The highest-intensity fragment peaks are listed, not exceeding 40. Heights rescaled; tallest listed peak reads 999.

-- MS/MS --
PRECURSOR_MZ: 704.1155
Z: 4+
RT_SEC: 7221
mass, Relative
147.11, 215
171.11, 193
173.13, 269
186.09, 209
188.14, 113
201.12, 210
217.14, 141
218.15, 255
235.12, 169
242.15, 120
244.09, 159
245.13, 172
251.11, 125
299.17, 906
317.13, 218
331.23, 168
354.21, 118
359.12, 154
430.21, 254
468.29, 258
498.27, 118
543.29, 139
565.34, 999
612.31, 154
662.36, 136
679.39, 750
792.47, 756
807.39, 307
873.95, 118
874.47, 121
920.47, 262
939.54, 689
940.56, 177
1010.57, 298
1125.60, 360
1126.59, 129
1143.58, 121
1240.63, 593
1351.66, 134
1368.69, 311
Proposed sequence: SSDLKFEIFSTSISKDELQNHFIK
Posterior probability: 60%
Peak identities:
  147.11 y1
  807.39 b7
  873.95 y15²⁺
  920.47 b8
  1143.58 y9

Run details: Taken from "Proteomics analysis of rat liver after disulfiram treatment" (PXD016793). Taxonomy: Rattus norvegicus. Experimental condition: strain: Sprague-Dawley; material: liver; treatment: none (standard diet alone); dose: 0 mg/kg body weight; medium: standard diet; time: 12 weeks. The digestion used trypsin. Tandem mass spectra were obtained on Q Exactive by means of HCD fragmentation.